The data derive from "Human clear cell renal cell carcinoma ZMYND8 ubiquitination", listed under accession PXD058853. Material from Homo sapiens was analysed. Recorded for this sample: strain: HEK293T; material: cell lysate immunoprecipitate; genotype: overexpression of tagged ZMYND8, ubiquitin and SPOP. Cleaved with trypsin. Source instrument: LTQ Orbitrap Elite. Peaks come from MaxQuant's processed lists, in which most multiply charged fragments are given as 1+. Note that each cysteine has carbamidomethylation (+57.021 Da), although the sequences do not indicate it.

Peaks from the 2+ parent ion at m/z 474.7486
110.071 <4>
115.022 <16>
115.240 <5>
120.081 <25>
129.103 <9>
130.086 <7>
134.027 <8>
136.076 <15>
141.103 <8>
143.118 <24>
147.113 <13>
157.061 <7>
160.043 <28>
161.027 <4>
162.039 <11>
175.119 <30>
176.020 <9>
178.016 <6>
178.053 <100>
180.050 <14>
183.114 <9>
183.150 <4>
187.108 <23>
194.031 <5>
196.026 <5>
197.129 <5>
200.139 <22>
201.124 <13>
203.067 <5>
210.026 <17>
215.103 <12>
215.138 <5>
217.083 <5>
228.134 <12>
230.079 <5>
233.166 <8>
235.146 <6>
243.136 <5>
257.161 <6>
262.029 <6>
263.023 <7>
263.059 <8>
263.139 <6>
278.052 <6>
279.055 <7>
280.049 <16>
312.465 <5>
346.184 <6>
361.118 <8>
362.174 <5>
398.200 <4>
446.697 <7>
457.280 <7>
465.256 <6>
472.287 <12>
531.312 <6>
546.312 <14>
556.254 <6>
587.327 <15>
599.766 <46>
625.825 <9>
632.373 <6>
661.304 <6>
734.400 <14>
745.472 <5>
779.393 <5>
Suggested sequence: not identified
Measured neutral mass: 947.483 Da